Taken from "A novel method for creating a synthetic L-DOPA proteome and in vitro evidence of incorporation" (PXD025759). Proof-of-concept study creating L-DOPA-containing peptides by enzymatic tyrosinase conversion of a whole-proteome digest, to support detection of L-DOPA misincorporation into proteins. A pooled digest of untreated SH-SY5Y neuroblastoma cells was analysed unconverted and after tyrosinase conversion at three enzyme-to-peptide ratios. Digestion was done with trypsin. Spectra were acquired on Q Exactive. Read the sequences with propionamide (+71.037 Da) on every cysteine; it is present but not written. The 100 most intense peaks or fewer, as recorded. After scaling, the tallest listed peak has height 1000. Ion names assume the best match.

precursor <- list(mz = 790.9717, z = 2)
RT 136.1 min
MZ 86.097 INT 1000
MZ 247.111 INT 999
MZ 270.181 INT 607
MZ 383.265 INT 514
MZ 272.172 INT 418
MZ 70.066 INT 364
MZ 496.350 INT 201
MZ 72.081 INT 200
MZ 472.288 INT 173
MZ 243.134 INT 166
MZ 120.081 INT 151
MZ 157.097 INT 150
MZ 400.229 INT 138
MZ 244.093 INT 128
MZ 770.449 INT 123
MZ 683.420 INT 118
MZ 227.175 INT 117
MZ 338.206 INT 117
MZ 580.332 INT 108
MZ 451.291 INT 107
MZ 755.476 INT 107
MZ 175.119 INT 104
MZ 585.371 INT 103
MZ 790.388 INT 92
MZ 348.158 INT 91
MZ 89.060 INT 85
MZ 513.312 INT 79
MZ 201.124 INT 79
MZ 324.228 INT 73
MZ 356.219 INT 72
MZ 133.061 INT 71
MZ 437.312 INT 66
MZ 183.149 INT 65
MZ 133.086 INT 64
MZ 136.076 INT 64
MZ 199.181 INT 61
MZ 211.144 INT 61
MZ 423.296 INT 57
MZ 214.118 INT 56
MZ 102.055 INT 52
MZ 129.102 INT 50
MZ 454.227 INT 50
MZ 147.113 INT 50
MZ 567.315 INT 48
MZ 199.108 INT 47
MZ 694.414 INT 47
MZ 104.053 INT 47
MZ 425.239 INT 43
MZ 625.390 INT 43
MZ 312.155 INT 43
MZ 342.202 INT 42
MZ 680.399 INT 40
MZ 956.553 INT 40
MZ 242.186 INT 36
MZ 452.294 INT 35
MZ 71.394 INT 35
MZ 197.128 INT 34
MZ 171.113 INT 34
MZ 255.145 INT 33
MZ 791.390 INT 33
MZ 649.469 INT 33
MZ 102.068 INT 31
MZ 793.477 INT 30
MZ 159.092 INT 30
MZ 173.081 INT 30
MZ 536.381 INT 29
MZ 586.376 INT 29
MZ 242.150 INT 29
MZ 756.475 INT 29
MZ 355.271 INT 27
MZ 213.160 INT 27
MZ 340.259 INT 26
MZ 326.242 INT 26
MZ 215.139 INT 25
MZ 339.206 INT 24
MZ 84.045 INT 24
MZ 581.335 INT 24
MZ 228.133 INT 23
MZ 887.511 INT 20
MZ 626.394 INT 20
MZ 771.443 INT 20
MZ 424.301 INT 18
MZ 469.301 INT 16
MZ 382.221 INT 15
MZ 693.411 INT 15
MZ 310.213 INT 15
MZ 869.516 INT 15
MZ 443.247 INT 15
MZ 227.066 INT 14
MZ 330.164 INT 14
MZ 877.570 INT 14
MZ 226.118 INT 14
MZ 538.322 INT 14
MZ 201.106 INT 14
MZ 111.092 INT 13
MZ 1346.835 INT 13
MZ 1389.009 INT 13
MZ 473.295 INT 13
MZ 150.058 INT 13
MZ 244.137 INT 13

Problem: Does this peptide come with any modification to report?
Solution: Yes, record carbamylation on the N-terminus.

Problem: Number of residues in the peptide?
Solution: The peptide is 14 residues long.

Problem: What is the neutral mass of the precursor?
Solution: 1579.929 Da, the result of (m/z minus 1.00728) times 2.

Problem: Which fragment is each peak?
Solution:
70.066 P immonium
72.081 V immonium
84.045 E-18 immonium
86.097 L/I immonium
102.055 E immonium
129.102 a1
157.097 b1
171.113 int GL
175.119 y1
199.181 int LL-28
215.139 int LE-28
226.118 int QP
227.175 int LL
242.150 int LQ
242.186 a2
243.134 int LE
244.137 int LE M+1
255.145 y2-17
270.181 b2
272.172 y2
312.155 int LES-18
330.164 int LES
338.206 int LLE-18
339.206 int LLE-18 M+1
340.259 int LLL
355.271 a3
356.219 int LLE
382.221 y3-18
383.265 b3
400.229 y3
443.247 int LLES
469.301 int LLLE
496.350 b4
513.312 y4
625.390 b5
626.394 b5 M+1
683.420 y6
694.414 b6-18
770.449 y7
793.477 b7-18
869.516 y8
956.553 y9

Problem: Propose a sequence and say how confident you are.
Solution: [Carbamyl]-LLLLESVSGLLQPR
Estimated confidence: 90%
Other candidates: nothing close

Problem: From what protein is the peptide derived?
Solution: Proline-, glutamic acid- and leucine-rich protein 1 (PELP1, Q8IZL8), residues 35 to 48.

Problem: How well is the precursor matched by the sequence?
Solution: The error is -0.6 ppm, given a calculated m/z of 790.9721.